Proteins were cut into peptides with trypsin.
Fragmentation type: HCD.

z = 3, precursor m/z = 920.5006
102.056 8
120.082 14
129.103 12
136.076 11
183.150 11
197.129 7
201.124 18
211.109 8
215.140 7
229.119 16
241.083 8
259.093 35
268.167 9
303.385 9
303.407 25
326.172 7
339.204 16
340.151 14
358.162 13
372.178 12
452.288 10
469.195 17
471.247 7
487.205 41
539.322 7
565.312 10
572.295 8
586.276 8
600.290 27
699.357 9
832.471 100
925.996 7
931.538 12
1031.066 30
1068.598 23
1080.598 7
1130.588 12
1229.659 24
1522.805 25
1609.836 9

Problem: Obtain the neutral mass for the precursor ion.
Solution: It comes to 2758.480 Da, via (m/z − 1.00728) × 3.

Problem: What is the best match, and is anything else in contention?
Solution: EVEEIVPIGALSPDEIHVPGIYINR (99%)

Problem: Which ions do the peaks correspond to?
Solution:
y4 565.312
y7 832.471
y8 931.538
y9 1068.598
y13 1522.805
y14 1609.836
y17++ 925.996
y19++ 1031.066
y20++ 1080.598
b2 229.119
b3 358.162
b4 487.205
b5 600.290
b6 699.357
b2-H2O 211.109
b3-H2O 340.151
b4-H2O 469.195
a1 102.056
a2 201.124
a5 572.295
int VP 197.129
int EE-H2O 241.083
int EE 259.093
int PIG 268.167
int PIGA 339.204
int EEI 372.178
int PIGAL 452.288
int VEEI 471.247
int PIGALS 539.322
Imm-Y 136.076